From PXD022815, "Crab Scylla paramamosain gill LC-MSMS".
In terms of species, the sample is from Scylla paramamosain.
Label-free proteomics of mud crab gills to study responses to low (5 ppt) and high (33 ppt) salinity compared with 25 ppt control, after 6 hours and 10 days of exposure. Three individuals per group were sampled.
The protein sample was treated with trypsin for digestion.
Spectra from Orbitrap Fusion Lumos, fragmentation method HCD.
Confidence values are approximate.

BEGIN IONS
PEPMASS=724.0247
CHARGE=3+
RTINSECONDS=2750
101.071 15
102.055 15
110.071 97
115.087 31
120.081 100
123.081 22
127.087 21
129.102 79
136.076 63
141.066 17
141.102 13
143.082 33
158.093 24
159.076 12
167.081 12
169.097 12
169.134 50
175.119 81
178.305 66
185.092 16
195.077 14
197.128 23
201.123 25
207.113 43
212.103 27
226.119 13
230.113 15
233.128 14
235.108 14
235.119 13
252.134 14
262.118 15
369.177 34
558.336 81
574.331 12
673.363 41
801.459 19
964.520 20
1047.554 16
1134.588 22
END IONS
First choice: AASFNPVGDISM[Oxidation]YKDGGVAVR
P(correct): 90%
PTMs: oxidation on M12 | Molecular formula: C94H148N26O31S | Error: -0.1 ppm | Cleavages seen: 7 of 20 | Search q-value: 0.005 | Organism: Scylla paramamosain | Neutral mass: 2169.052 Da | Order not fixed by the main ion series: F4-M12, G16-V20
Labelled peaks: 120.08 imm F, 558.34 y6, 175.12 y1, 136.08 imm Y, 169.13 PV-CO internal, 207.11 SF-CO internal, 673.36 y7, 369.18 PVGD internal, 143.08 b2, 115.09 a2, 212.10 b3-H2O, 201.12 IS internal, 158.09 y1-NH3, 197.13 PV internal, 1134.59 y11-CH4SO, 964.52 y9, 801.46 y8, 141.07 AS-H2O internal, 1047.55 y10-CH4SO, 230.11 b3, 262.12 FN internal, 235.11 SF internal, 159.08 AS internal